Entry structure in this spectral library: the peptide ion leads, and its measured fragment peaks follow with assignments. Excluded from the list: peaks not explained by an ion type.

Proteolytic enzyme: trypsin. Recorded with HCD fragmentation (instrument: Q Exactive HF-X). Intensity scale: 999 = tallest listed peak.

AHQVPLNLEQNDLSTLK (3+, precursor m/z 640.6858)
101.073 Th, 94 "immonium Q"
102.057 Th, 146 "immonium E"
129.104 Th, 151 "y1-H2O"
130.088 Th, 159 "y1-NH3"
147.115 Th, 456 "y1"
209.106 Th, 294 "b2"
260.200 Th, 292 "y2"
267.148 Th, 186 "b5++"
325.191 Th, 225 "QVP internal"
337.166 Th, 450 "b3"
341.222 Th, 69 "LNL internal"
361.250 Th, 133 "y3"
380.714 Th, 205 "b7++"
436.236 Th, 999 "b4"
448.283 Th, 266 "y4"
450.747 Th, 86 "y8-H2O++"
561.368 Th, 186 "y5"
646.375 Th, 226 "b6"
676.396 Th, 162 "y6"
760.421 Th, 692 "b7"
790.440 Th, 402 "y7"
873.505 Th, 161 "b8"
900.494 Th, 90 "y8-H2O"
901.473 Th, 332 "y8-NH3"
918.501 Th, 521 "y8"
1029.533 Th, 113 "y9-H2O"
1047.545 Th, 354 "y9"
1160.639 Th, 98 "y10"
Certainty: secure

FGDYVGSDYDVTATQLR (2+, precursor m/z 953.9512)
101.073 Th, 102 "immonium Q"
120.082 Th, 259 "immonium F"
136.077 Th, 121 "immonium Y"
175.121 Th, 190 "y1"
205.100 Th, 51 "b2"
288.207 Th, 37 "y2"
320.128 Th, 551 "b3"
336.122 Th, 125 "GDY internal"
407.200 Th, 48 "YVGS internal"
416.266 Th, 61 "y3"
435.192 Th, 114 "GDYV internal"
455.198 Th, 397 "a4"
483.194 Th, 219 "b4"
517.316 Th, 105 "y4"
554.266 Th, 232 "a5"
582.259 Th, 109 "b5"
588.355 Th, 115 "y5"
689.402 Th, 221 "y6"
788.472 Th, 152 "y7"
903.500 Th, 149 "y8"
1066.566 Th, 194 "y9"
1181.594 Th, 186 "y10"
1268.627 Th, 192 "y11"
1307.634 Th, 47 "y12-H2O"
1325.649 Th, 999 "y12"
1424.718 Th, 226 "y13"
Certainty: probable

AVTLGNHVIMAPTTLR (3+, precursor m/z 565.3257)
104.054 Th, 71 "immonium M"
110.073 Th, 85 "immonium H"
143.120 Th, 999 "a2"
171.115 Th, 450 "b2"
173.131 Th, 691 "VT-CO internal"
175.121 Th, 127 "y1"
183.115 Th, 62 "VT-H2O internal"
185.167 Th, 59 "VI-CO internal"
187.146 Th, 170 "TL-CO internal"
201.126 Th, 304 "VT internal"
213.162 Th, 42 "VI internal"
215.142 Th, 86 "TL internal"
237.138 Th, 51 "HV internal"
254.153 Th, 118 "b3-H2O"
272.164 Th, 123 "b3"
294.183 Th, 206 "y5++"
309.135 Th, 101 "GNH internal"
338.187 Th, 51 "b7-H2O++"
367.238 Th, 34 "b4-H2O"
387.721 Th, 45 "b8-H2O++"
389.255 Th, 41 "y3"
408.204 Th, 88 "GNHV internal"
490.303 Th, 81 "y4"
569.832 Th, 76 "y10++"
587.359 Th, 550 "y5"
626.855 Th, 31 "y11++"
646.847 Th, 45 "y12-NH3++"
655.366 Th, 146 "y12++"
658.397 Th, 251 "y6"
675.359 Th, 68 "b7-H2O"
693.374 Th, 42 "b7"
711.906 Th, 121 "y13++"
762.431 Th, 528 "y14++"
789.439 Th, 440 "y7"
792.440 Th, 49 "b8"
902.520 Th, 592 "y8"
905.535 Th, 67 "b9"
1001.595 Th, 214 "y9"
1036.568 Th, 34 "b10"
Certainty: secure